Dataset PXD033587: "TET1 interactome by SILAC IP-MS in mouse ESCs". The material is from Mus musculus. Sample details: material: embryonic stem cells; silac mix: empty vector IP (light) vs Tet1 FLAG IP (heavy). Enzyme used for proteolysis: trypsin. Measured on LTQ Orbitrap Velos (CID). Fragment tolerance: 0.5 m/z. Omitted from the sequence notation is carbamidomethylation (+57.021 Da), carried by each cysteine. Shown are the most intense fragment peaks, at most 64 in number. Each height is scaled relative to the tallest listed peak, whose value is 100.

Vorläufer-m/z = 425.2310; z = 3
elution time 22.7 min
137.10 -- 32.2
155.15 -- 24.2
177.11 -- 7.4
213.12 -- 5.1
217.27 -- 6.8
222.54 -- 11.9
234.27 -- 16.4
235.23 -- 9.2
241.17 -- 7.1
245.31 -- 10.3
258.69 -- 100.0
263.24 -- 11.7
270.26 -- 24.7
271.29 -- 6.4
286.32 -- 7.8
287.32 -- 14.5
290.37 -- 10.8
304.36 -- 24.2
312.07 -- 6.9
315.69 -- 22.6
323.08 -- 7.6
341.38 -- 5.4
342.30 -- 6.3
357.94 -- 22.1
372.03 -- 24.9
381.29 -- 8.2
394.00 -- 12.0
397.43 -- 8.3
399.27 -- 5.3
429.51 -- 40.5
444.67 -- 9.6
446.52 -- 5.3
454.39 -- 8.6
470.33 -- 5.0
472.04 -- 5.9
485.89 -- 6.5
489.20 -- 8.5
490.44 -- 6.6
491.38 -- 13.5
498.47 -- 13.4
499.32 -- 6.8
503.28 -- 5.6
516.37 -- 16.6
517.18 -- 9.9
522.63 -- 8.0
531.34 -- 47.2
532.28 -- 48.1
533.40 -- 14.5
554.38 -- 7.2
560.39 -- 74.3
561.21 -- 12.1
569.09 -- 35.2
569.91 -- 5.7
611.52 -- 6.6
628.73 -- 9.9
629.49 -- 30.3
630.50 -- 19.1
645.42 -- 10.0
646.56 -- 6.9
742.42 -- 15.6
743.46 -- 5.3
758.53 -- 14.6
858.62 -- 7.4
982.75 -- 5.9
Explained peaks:
| m/z | ion |
|---|---|
| 137.10 | y1-H2O |
| 155.15 | y1 |
| 258.69 | b4²⁺ |
| 270.26 | y2 |
| 286.32 | b2-H2O |
| 287.32 | b2-NH3 |
| 304.36 | b2 |
| 372.03 | b6²⁺ |
| 399.27 | y3-H2O |
| 429.51 | b7²⁺ |
| 485.89 | y8²⁺ |
| 498.47 | b4-H2O |
| 516.37 | b4 |
| 532.28 | y4 |
| 533.40 | y4+i |
| 560.39 | b9²⁺ |
| 569.09 | y9²⁺ |
| 611.52 | b5-H2O |
| 629.49 | b5 |
| 645.42 | y5 |
| 742.42 | b6 |
| 743.46 | b6+i |
| 758.53 | y6 |
Likeliest peptide: HR[Label:13C(6)15N(4)]PDLIDFDK[Label:13C(6)15N(2)], probability 0.99
Modifications: a heavy SILAC label on R2 and a heavy SILAC label on K10 | Matched intensity: 59% | Bond coverage: 8 of 9 | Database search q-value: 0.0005 | Measured neutral mass: 1272.671 Da | Order not fixed by the main ion series: P3-D4